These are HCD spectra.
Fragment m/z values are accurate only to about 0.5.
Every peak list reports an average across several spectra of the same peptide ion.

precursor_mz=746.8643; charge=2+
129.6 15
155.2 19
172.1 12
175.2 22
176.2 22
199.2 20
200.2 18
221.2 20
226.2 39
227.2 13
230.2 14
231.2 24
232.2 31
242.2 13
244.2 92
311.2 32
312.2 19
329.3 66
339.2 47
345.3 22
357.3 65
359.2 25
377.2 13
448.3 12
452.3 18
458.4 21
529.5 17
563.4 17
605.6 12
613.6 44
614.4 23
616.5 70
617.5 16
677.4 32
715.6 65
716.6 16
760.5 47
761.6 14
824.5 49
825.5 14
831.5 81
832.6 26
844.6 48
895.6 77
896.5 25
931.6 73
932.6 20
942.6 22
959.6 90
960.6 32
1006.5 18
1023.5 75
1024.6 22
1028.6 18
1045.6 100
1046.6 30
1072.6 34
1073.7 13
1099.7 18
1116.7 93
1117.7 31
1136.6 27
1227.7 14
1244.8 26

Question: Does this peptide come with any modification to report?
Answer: Yes. To report: oxidation on M10.

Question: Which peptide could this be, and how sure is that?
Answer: ENLLQAFNSM(+15.99)PGR, 99%

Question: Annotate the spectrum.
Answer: 244.2 (b2), 895.6 (y8), 1023.5 (y9), 329.3 (y3 or a3), 357.3 (b3), 824.5 (y7), 339.2 (b3-H2O or y6 2+), 226.2 (b2-H2O), 677.4 (y6), 311.2 (y3-H2O), 232.2 (y2), 1136.6 (y10), 896.5 (y8 iso1), 1024.6 (y9 iso1), 175.2 (y1), 458.4 (y4-H2O), 1006.5 (y9-NH3), 452.3 (b4-H2O), 563.4 (y5), 825.5 (y7 iso1), 448.3 (y8 2+)